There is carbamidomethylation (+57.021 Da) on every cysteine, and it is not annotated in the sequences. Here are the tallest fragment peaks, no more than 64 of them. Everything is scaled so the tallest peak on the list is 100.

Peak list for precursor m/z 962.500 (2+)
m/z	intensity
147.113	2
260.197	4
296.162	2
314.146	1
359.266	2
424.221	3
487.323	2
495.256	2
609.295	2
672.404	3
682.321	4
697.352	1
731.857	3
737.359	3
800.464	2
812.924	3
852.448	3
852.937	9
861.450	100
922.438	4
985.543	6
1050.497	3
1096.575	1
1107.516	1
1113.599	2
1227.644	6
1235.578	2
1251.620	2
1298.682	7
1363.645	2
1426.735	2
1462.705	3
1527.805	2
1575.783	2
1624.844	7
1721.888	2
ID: TTPPTQANQGQQGQQVLK (prob. 99%)
Mods: none | Elemental formula: C80H134N26O29 | Bond coverage: 13 of 17 | Organism: Sordaria macrospora
Peak annotations:
y16++	861.450
y16-NH3++	852.937
y12	1298.682
y15	1624.844
y9	985.543
y11	1227.644
y2	260.197
y6	672.404
y16-H2O++	852.448
y15++	812.924
int(PPTQ)	424.221
y3	359.266
int(PPTQA)	495.256
y13	1426.735
y1	147.113
int(PPTQAN)	609.295
y7	800.464
y10	1113.599
y4	487.323
y16	1721.888
int(TPP)	296.162
int(QAN)	314.146
y10-NH3	1096.575
b11-NH3	1107.516
b7	697.352

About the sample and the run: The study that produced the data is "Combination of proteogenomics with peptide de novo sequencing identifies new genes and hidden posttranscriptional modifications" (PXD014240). The sample is from Sordaria macrospora. The sample: strain: R19027 (wild type); genotype: wild type; genome: PRJNA391581; material: mycelium; time: 7 days; medium: BMM liquid medium; method: trypsin digestion, pH 8. The proteins had been digested by trypsin.